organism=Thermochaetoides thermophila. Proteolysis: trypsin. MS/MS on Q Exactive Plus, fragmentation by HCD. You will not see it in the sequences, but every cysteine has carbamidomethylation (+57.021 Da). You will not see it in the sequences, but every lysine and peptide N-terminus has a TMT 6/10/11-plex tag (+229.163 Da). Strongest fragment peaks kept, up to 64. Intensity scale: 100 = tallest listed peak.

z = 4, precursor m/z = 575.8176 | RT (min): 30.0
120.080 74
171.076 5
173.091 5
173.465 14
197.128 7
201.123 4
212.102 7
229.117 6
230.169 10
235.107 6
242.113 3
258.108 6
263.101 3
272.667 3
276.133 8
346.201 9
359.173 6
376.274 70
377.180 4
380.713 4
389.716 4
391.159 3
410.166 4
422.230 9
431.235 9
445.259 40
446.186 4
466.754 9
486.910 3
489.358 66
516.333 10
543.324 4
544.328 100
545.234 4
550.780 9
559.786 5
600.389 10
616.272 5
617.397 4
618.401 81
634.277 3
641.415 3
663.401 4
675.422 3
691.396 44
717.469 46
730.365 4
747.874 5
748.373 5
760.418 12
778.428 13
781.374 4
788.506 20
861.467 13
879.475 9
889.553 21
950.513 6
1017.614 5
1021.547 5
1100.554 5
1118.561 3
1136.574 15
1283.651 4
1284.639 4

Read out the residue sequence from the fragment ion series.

Neutral precursor mass: 2299.241 Da, from m/z 575.8176 at charge 4+.

y ions: C-terminus first, starting mass water plus a proton (19.018):
y1 376.274: +357.256 = K(+229.16)
y2 489.358: +113.084 = L/I
y3 618.401: +129.043 = E
y4 717.469: +99.068 = V
y5 788.506: +71.037 = A
y6 889.553: +101.047 = T
y7 1017.614: +128.061 = Q
MH+ exceeds the last y ion by 1282.63, corresponding to an unassigned stretch

Take a proton (1.007) as the start and read the b series from the N-terminus:
b2 445.259: +444.252 = a gap that may be N + T, or Q + S, after taking off the terminal +229.16 (this step gives no order)
b3 544.328: +99.069 = V
b4 691.396: +147.068 = F
b5 778.428: +87.032 = S
b6 879.475: +101.047 = T
b7 950.513: +71.038 = A
b8 1021.547: +71.034 = A
b9 1136.574: +115.027 = D
b10 1283.651: +147.077 = F

Result: <444.252>VFSTAADFQTAVELK, incomplete where a mass is shown. L stands for leucine or isoleucine, which have the same mass.

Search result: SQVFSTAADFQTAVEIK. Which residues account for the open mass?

Gap 444.252 -> (tmt)-SQ (444.254)
Total: 2299.247 Da calculated, 2299.241 Da from the precursor.

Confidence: 99%
Fragment ions:
* 120.080 = immonium F
* 173.091 = int TA
* 201.123 = int VE-28
* 229.117 = int VE
* 230.169 = tag ion
* 235.107 = int FS
* 258.108 = int AAD
* 263.101 = int DF
* 276.133 = int FQ
* 359.173 = int FQT-18
* 376.274 = y1
* 377.180 = int FQT
* 391.159 = int DFQ
* 445.259 = b2
* 489.358 = y2
* 516.333 = a3
* 544.328 = b3
* 600.389 = y3-18
* 618.401 = y3
* 663.401 = a4
* 691.396 = b4
* 717.469 = y4
* 760.418 = b5-18
* 778.428 = b5
* 788.506 = y5
* 861.467 = b6-18
* 879.475 = b6
* 889.553 = y6
* 950.513 = b7
* 1017.614 = y7
* 1021.547 = b8
* 1118.561 = b9-18
* 1136.574 = b9
* 1283.651 = b10